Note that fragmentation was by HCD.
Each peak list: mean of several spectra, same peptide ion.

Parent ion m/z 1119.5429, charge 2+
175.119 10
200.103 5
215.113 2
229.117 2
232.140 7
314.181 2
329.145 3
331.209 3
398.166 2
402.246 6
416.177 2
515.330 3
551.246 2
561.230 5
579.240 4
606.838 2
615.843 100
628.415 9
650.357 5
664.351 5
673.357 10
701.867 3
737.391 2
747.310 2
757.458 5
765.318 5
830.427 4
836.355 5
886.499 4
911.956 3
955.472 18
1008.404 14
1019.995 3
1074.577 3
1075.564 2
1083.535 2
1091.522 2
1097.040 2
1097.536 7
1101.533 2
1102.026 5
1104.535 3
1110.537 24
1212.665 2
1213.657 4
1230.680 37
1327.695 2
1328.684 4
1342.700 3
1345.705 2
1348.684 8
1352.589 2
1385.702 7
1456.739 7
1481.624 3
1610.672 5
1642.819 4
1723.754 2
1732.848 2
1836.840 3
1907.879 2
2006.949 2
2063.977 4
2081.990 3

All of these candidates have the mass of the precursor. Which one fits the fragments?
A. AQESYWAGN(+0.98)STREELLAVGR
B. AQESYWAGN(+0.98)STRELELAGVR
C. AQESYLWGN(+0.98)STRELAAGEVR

Chosen: A (AQESYWAGN(+0.98)STREELLAVGR). Counting the matched b and y ions gives 33 for A, 29 for B and 10 for C.

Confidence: high
Peak labels: y1 (175.119) | b2 (200.103) | y2-NH3 (215.113) | y2 (232.140) | y3-NH3 (314.181) | b3 (329.145) | y3 (331.209) | b4-H2O (398.166) | y4 (402.246) | b4 (416.177) | y5 (515.330) | a5 (551.246) | b5-H2O (561.230) | b5 (579.240) | y11-H2O^2+ (606.838) | y11^2+ (615.843) | y6 (628.415) | y12-H2O^2+ (664.351) | y12^2+ (673.357) | y13^2+ (701.867) | y14^2+ (737.391) | b6-H2O (747.310) | y7 (757.458) | b6 (765.318) | y15^2+ (830.427) | b7 (836.355) | y8 (886.499) | y16^2+ (911.956) | y17^2+ (955.472) | b9 (1008.404) | y18^2+ (1019.995) | prec-H2O^2+ (1110.537) | y11-H2O (1212.665) | y11-NH3 (1213.657) | y11 (1230.680) | y12-H2O (1327.695) | y12-NH3 (1328.684) | y12 (1345.705) | b12 (1352.589) | y13-NH3 (1385.702) | y14-NH3 (1456.739) | b13 (1481.624) | b14 (1610.672) | y15-NH3 (1642.819) | b15 (1723.754) | b16 (1836.840) | b17 (1907.879) | b18 (2006.949) | b19 (2063.977)